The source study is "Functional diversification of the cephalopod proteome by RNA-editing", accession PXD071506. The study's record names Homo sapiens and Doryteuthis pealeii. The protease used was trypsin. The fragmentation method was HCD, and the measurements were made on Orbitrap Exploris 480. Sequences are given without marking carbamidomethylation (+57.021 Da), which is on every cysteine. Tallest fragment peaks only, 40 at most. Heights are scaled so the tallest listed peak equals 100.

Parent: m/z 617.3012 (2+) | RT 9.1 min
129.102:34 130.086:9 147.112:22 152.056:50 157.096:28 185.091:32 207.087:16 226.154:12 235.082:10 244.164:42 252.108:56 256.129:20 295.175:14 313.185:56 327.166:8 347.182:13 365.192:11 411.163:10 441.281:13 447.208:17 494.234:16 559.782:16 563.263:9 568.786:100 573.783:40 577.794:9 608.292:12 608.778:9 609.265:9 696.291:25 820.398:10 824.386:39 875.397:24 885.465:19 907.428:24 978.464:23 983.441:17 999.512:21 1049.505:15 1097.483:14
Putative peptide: SPAASEKAESEK 99%
Mods: none
Molecular formula: C50H84N14O22
Precursor mass error: -0.5 ppm
Cleavages seen: 7 of 11
Residues the ladder does not order: E6-K7, A8-E11
Marked peaks: {"y1-18": 129.102, "y1-17": 130.086, "y1": 147.112, "a2": 157.096, "b2": 185.091, "b3": 256.129, "b4": 327.166, "y5": 563.263, "y11(2+)": 573.783, "precursor-18(2+)": 608.292, "precursor-17(2+)": 608.778, "y7": 820.398, "y8": 907.428, "y9": 978.464, "y10": 1049.505}